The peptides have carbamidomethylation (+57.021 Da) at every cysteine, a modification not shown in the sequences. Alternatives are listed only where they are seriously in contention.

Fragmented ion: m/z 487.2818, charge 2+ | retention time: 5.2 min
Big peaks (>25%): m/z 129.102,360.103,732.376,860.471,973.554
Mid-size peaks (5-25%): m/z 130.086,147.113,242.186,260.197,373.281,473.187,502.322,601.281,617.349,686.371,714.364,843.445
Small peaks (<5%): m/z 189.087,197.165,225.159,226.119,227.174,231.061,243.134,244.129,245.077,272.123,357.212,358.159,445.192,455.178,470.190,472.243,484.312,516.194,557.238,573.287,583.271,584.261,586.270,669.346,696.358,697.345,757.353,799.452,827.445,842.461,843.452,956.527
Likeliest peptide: LKDDEILK
Confidence: 99%
Elemental formula: C43H76N10O15
Monoisotopic mass: 972.5492 Da
Matched intensity: 95%
Cleavages seen: 7 of 7
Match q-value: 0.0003
Precursor neutral mass: 972.549 Da
Stretches of unproven order: none
Identified fragments: y1 147.113; y2 260.197; y3 373.281; y4 502.322; y5 617.349; y6 732.376; y7 860.471; b2 242.186; b3 357.212; b4 472.243; b5 601.281; b6 714.364; b7 827.445; y1-H2O 129.102; y1-NH3 130.086; y4-H2O 484.312; y7-H2O 842.461; y7-NH3 843.445; b2-NH3 225.159; b5-H2O 583.271; b5-NH3 584.261; b6-H2O 696.358; b6-NH3 697.345; a5 573.287; a6 686.371; a7 799.452; p 973.554; int(IL) 227.174; int(DD) 231.061; int(EI) 243.134; int(KD) 244.129; int(DE) 245.077; int(DEI) 358.159; int(DDE) 360.103; int(DDEI) 473.187

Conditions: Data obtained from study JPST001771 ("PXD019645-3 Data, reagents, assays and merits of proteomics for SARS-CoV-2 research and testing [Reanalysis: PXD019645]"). Sample details: material: cells. Digest: trypsin. Instrument used: Orbitrap Fusion Lumos.